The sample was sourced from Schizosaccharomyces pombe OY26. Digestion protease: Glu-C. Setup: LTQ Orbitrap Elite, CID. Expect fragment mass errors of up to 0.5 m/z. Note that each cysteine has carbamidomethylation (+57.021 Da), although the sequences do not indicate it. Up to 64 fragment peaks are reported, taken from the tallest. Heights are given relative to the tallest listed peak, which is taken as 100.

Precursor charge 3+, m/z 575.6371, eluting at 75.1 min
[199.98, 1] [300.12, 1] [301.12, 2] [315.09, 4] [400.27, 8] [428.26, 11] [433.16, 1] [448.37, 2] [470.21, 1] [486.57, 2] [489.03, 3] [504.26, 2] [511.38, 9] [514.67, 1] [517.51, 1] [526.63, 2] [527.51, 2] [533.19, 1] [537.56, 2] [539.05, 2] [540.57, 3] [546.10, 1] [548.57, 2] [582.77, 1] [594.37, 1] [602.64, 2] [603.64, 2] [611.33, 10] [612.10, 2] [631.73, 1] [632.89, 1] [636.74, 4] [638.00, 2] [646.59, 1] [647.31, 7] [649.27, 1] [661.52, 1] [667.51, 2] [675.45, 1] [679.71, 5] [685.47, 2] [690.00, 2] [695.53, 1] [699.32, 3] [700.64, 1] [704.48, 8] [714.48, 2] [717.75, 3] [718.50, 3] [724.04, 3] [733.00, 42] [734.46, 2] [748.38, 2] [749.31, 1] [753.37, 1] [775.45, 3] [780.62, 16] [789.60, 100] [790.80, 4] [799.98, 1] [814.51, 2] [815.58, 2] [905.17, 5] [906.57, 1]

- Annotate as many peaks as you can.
  y5 (504.26); y10++ (511.38); b10++ (611.33); b13-H2O++ (724.04); b13++ (733.00); b14-H2O++ (780.62); b14++ (789.60)

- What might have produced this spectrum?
  RYQKQFSGLIADGIE 0.99

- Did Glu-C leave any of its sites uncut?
  Zero missed sites.

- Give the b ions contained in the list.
  b10, b13 and b14.

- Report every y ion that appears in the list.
  y5 and y10.

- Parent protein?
  Large ribosomal subunit protein uL18A (rpl501, P52822), residues 218 to 232; it is shared, with other genes numbering 1.